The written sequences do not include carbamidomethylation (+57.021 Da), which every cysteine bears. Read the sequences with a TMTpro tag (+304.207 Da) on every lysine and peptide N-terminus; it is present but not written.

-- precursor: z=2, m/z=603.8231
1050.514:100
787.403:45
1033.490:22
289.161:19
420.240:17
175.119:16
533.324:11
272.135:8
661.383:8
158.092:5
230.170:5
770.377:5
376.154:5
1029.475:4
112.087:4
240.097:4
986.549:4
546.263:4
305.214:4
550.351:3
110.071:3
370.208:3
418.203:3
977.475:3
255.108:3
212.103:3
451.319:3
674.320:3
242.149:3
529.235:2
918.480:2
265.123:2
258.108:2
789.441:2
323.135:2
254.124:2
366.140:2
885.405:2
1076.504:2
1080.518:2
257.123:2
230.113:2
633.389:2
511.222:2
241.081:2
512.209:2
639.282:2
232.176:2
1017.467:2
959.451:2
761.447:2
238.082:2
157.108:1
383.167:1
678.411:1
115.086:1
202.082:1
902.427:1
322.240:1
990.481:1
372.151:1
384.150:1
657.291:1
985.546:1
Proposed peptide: DLQQENR 0.99
Molecular formula: C43[13C]7H84N14[15N]2O18 | Error: -0.7 ppm | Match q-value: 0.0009 | Source protein: Suppressor of IKBKE 1 (Sike1, Q9CPR7) | Order taken from the database: none
Marked peaks: 175.12 y1; 289.16 y2; 418.20 y3; 546.26 y4; 674.32 y5; 787.40 y6; 420.24 b1; 533.32 b2; 661.38 b3; 789.44 b4; 918.48 b5; 157.11 y1-H2O; 158.09 y1-NH3; 272.14 y2-NH3; 529.24 y4-NH3; 265.12 y4-NH3^2+; 657.29 y5-NH3; 770.38 y6-NH3; 633.39 a3; 761.45 a4; 230.11 int QE-CO; 240.10 int QE-H2O; 242.15 int LQ; 257.12 int QQ; 258.11 int QE; 370.21 int LQQ; 372.15 int QEN; 112.09 imm R-NH3; 305.21 tag ion

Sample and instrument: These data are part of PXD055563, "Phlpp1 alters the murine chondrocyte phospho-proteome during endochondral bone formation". Sample origin: Mus musculus. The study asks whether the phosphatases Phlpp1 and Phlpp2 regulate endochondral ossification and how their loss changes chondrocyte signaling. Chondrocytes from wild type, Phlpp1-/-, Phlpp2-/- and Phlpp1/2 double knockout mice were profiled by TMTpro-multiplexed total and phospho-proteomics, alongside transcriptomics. Experimental condition: material: chondrocytes; extract: total protein (unenriched); fraction: 12. Digestion: trypsin. Note that the instrument was Orbitrap Fusion Lumos.